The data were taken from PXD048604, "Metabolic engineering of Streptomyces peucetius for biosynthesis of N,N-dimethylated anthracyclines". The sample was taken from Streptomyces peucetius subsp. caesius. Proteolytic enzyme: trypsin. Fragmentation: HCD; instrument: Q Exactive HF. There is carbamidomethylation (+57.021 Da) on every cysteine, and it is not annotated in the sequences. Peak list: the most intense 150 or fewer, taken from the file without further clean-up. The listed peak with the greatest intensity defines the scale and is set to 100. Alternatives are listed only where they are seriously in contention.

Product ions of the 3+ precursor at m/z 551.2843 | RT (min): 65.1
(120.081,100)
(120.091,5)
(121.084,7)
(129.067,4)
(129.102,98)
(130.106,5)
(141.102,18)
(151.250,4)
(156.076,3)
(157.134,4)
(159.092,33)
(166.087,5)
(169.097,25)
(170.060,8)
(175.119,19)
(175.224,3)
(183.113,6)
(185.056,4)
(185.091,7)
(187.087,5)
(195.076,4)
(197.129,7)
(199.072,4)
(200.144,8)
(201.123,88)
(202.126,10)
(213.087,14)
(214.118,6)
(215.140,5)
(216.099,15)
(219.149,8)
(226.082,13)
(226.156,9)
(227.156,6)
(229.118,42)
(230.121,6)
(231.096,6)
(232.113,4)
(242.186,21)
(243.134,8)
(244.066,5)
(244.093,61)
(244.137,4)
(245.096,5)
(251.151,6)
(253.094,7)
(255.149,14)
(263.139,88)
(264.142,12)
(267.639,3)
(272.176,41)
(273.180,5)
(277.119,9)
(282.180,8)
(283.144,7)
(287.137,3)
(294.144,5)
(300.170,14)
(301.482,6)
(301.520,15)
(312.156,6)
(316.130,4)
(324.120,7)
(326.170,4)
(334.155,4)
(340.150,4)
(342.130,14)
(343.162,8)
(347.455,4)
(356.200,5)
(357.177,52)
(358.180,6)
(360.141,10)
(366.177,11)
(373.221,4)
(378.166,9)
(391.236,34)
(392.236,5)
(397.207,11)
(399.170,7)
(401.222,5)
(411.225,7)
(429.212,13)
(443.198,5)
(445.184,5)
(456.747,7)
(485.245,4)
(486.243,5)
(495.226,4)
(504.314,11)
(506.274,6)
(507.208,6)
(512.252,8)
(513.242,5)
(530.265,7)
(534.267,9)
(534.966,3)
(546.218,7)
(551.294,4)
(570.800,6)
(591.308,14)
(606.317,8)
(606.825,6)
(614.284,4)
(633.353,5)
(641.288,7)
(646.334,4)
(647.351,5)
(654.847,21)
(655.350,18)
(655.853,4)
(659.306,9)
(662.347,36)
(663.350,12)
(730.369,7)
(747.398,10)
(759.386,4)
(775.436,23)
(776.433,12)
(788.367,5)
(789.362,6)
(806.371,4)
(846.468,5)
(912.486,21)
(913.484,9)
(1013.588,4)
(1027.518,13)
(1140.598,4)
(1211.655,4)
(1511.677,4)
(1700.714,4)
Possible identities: {"WIETEFVNEIKPF": "high"}
Precursor error: +1.0 ppm; Bonds covered: 11 of 12; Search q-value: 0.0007; Protein match: biotin carboxylase (OGH68_23045, A0ABY6IAS3); Residues: 439-451; Organism: Streptomyces peucetius; Precursor neutral mass: 1650.831 Da; Peptide ends: one end was not made by the enzyme; Residues the ladder does not order: W1-I2
Assigned peaks: 120.081: immonium F, 121.084: immonium F 13C, 159.092: immonium W, 166.087: y1, 263.139: y2, 264.142: y2 13C, 272.176: a2, 273.180: a2 13C, 300.170: b2, 342.130: ETE-H2O internal, 343.162: VNE internal, 357.177: NEI internal, 358.180: NEI internal 13C, 360.141: ETE internal, 373.221: y3-H2O, 378.166: TEF internal, 391.236: y3, 392.236: y3 13C, 401.222: a3, 429.212: b3, 504.314: y4, 507.208: ETEF internal, 512.252: b4-H2O, 530.265: b4, 633.353: y5, 641.288: b5-H2O, 659.306: b5, 730.369: y6-NH3, 747.398: y6, 788.367: b6-H2O, 806.371: b6, 846.468: y7